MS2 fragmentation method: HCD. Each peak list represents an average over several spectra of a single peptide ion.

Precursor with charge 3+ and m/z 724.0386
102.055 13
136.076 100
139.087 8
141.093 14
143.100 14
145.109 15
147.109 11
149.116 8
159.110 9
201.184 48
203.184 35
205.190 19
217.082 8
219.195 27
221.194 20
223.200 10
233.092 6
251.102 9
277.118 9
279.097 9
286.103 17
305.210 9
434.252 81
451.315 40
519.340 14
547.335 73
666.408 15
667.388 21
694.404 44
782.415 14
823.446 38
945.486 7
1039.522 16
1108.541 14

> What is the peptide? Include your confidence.
[iTRAQ8plex]-ELFETDSVYDSEK[iTRAQ8plex]
Assignment confidence: very strong

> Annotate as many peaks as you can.
451.315: y1 | 667.388: y3 | 782.415: y4 | 945.486: y5 | 434.252: b1 | 547.335: b2 | 694.404: b3 | 823.446: b4 | 1039.522: b6 | 1108.541: b7-H2O | 519.340: a2 | 666.408: a3 | 217.082: internal-TD | 251.102: internal-YD-CO | 277.118: internal-FE | 279.097: internal-YD | 102.055: imm E | 136.076: imm Y | 305.210: tag ion

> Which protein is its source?
Chaperonin 60 subunit alpha 1, chloroplastic (CPN60A1, P21238), residues 396 to 408.